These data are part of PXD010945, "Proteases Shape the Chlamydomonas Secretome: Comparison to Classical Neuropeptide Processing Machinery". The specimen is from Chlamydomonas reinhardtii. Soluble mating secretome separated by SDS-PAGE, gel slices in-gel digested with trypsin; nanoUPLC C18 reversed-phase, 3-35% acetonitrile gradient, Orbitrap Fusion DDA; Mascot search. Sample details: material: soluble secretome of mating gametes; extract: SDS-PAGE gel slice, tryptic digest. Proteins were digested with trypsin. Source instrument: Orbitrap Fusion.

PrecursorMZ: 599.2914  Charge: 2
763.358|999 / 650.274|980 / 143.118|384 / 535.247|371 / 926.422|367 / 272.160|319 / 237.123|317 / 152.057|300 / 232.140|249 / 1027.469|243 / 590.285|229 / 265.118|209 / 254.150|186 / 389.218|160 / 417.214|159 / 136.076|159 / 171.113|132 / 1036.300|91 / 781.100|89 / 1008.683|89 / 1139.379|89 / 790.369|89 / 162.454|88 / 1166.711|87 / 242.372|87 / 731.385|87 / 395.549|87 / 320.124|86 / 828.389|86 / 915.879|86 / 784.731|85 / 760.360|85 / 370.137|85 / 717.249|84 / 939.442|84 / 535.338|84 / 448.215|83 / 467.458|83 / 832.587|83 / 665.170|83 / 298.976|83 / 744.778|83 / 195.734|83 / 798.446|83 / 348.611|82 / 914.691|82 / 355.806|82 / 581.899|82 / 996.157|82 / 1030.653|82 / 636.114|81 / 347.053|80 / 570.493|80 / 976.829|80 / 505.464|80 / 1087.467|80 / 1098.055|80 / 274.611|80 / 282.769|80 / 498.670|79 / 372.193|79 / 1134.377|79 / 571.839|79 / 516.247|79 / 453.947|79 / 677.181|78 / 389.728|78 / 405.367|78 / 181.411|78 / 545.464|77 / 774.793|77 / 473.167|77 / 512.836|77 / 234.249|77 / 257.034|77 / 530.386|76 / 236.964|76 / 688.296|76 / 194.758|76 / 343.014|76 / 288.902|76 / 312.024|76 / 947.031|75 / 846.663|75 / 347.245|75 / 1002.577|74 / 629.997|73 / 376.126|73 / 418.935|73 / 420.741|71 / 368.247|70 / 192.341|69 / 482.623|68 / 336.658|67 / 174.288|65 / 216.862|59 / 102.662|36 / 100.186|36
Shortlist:
1. GLTYLDSTDGR (confidence 0.99)
Molecular formula: C50H80N14O20
Monoisotopic mass: 1196.5673 Da
Precursor error: +0.8 ppm
Bonds covered: 7 of 10
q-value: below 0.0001
Taxon: Chlamydomonas reinhardtii
Annotation: 763.358 is y7, 650.274 is y6, 143.118 is a2, 535.247 is y5, 926.422 is y8, 272.160 is b3, 237.123 is int(TY-CO), 232.140 is y2, 1027.469 is y9, 590.285 is p-H2O^2, 265.118 is int(TY), 254.150 is b3-H2O, 417.214 is b4-H2O, 136.076 is immonium Y, 171.113 is b2, 448.215 is y4